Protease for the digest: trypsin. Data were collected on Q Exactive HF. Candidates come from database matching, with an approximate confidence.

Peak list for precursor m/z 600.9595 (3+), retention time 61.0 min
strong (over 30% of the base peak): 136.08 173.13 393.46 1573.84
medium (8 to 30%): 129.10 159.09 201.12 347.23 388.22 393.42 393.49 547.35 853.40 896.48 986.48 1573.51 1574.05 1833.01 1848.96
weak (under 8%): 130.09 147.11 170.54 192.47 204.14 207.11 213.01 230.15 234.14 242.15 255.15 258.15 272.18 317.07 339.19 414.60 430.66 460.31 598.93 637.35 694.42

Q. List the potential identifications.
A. SIYPTNNDDSFSLLSK [almost certain, 99%]

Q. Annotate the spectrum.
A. 147.11 [y1 +K], 234.14 [y2 +S], 347.23 [y3 +L], 460.31 [y4 +L], 547.35 [y5 +S], 694.42 [y6 +F], 896.48 [y8 +DS], 201.12 [b2 +SI], 129.10 [y1-H2O], 130.09 [y1-NH3], 339.19 [y6-NH3^2], 173.13 [a2], 136.08 [Imm-Y]

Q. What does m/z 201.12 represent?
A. Peak m/z 201.12 -> b2: the first 2 residues (SI), charge 1+.